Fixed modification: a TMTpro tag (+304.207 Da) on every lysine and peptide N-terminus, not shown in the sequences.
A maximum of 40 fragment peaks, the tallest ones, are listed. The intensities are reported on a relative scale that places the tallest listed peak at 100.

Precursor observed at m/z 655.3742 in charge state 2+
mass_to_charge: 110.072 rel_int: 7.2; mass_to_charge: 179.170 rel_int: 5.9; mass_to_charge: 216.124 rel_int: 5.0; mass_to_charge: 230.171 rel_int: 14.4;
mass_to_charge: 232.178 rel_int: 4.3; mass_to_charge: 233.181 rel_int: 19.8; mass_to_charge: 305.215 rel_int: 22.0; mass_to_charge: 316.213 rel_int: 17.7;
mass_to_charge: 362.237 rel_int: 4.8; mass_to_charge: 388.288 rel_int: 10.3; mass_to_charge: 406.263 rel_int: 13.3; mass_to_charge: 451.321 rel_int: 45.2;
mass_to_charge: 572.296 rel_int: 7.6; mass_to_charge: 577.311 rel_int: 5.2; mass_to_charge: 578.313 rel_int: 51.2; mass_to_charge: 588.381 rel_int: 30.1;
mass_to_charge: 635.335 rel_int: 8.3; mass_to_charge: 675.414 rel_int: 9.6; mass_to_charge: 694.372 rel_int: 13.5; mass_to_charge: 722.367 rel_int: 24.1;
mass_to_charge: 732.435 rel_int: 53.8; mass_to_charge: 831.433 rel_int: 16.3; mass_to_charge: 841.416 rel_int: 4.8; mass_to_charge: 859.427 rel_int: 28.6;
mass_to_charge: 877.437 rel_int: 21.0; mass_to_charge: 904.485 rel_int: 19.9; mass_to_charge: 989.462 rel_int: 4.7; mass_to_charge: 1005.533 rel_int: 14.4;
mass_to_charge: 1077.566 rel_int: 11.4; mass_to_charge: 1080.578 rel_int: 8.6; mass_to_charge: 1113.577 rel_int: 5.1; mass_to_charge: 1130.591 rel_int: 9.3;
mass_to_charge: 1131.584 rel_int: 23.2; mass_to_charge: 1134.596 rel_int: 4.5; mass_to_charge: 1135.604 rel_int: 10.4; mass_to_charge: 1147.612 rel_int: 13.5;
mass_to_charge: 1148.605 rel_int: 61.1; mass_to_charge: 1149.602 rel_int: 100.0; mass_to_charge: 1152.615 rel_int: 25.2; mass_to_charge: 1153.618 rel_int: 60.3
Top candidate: TGDGSHK (confidence 0.99)
PTMs: only the fixed ones
Elemental formula: C43[13C]14H94N12[15N]4O18
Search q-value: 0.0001
Precursor neutral mass: 1308.734 Da
Order not shown by the fragments: G2-D3
Ions assigned: 110.072 (Imm-H); 305.215 (tag ion); 406.263 (b(1)); 451.321 (y(1)); 578.313 (b(3)); 588.381 (y(2)); 635.335 (b(4)); 675.414 (y(3)); 694.372 (a(5)); 722.367 (b(5)); 732.435 (y(4)); 831.433 (a(6)); 841.416 (b(6)-H2O); 859.427 (b(6)); 904.485 (y(6))

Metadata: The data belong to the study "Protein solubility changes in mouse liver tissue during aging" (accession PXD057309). Species: Mus musculus. Conditions of this sample: run type: fraction series; material: liver; fraction: 31. Protein digestion was performed with trypsin. MS2 spectra: HCD, acquired on Orbitrap Exploris 480.